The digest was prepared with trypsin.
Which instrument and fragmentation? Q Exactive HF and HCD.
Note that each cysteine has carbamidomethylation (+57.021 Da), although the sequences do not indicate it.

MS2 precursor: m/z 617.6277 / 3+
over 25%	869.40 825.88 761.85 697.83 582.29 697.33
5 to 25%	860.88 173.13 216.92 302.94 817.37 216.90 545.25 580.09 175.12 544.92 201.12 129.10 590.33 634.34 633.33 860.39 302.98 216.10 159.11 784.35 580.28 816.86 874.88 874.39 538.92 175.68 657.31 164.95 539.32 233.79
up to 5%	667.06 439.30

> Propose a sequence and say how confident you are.
1) ISQETEQRCESLNTR	0.99

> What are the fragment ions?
[(173.13, "a2"), (175.12, "y1"), (201.12, "b2"), (216.10, "int. SQ"), (582.29, "y9^2+"), (590.33, "y5"), (697.33, "y11^2+"), (697.83, "y11^2+ iso1"), (761.85, "y12^2+"), (816.86, "y13-H2O^2+"), (817.37, "y13-NH3^2+"), (825.88, "y13^2+"), (860.39, "y14-H2O^2+"), (860.88, "y14-NH3^2+"), (869.40, "y14^2+")]

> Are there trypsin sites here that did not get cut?
Cleavage did not occur after R8; the total is 1.

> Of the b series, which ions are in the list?
b2.

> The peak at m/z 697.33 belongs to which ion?
The ion at m/z 697.33 is y11^2+, corresponding to the last 11 residues (TEQRCESLNTR), charge 2+.

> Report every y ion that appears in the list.
y1, y5, y9, y11, y12, y13 and y14.